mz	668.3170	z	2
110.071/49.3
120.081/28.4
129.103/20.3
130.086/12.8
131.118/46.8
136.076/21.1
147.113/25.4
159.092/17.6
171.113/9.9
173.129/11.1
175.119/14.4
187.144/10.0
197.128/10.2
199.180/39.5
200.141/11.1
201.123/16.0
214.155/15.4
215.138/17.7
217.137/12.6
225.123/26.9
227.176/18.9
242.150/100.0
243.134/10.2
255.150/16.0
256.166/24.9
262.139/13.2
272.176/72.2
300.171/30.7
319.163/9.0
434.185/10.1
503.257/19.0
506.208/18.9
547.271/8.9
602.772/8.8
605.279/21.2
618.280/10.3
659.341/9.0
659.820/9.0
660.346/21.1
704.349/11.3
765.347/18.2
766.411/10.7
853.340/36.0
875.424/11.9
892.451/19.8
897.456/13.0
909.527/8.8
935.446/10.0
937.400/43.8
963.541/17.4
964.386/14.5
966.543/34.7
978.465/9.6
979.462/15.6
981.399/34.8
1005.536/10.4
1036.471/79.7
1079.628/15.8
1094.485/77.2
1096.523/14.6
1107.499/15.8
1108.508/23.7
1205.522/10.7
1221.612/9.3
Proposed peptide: LQIQC(+45.99)VVEDDK, 99%
Chemical formula: C55H94N14O20S2; Calculated monoisotopic mass: 1334.6210 Da
Peak assignments: 242.150 (b_2+) | 1094.485 (y_9+) | 853.340 (y_7+) | 981.399 (y_8+) | 225.123 (b_2-NH3+) | 147.113 (y_1+) | 605.279 (y_5+) | 129.103 (y_1-H2O+) | 506.208 (y_4+) | 214.155 (a_2+) | 262.139 (y_2+) | 130.086 (y_1-NH3+) | 704.349 (y_6+) | 1205.522 (y_10-NH3+) | 602.772 (y_10-H2O++)

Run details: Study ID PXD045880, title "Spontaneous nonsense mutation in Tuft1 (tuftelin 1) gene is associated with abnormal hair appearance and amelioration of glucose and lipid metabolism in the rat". The sample under study is from Rattus norvegicus. Sample conditions: strain: BXH6 recombinant inbred; material: liver; genotype: Tuft1 nonsense mutant. The enzyme used for digestion was trypsin. Fragmentation: HCD; instrument: Orbitrap Exploris 480.